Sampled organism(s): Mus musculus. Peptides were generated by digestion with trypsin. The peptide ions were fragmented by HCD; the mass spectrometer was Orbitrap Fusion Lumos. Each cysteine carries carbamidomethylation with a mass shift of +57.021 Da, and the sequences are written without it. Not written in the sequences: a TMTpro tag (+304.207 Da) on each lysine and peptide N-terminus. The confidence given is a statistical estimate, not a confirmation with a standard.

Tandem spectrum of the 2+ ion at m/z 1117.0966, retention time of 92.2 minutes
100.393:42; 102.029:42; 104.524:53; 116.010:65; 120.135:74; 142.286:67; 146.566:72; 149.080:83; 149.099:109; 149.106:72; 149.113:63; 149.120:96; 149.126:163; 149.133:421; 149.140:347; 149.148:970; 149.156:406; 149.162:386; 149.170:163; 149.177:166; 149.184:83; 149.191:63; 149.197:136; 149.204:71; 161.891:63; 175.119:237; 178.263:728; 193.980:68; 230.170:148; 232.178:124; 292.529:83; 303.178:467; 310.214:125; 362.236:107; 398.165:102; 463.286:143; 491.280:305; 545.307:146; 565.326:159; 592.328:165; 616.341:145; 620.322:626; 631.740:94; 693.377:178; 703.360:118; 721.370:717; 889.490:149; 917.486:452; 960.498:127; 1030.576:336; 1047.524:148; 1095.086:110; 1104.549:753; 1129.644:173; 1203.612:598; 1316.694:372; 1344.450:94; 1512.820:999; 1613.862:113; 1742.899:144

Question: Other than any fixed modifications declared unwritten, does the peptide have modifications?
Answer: The answer is no.

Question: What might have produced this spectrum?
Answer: GEETPVIVGSALCALEQR
Estimated probability: 0.99
Other possibilities: nothing close

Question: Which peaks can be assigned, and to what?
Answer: y14 at 1512.820 | y10 at 1104.549 | b4 at 721.370 | b3 at 620.322 | y11 at 1203.612 | y2 at 303.178 | b6 at 917.486 | y12 at 1316.694 | b7 at 1030.576 | b2 at 491.280 | y1 at 175.119 | a4 at 693.377 | b8 at 1129.644 | a3 at 592.328 | a6 at 889.490 | y9 at 1047.524 | y4 at 545.307 | y5 at 616.341 | y16 at 1742.899 | a2 at 463.286 | y8 at 960.498 | internal PVI at 310.214 | b4-H2O at 703.360 | y15 at 1613.862 | b1 at 362.236

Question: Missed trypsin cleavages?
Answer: None.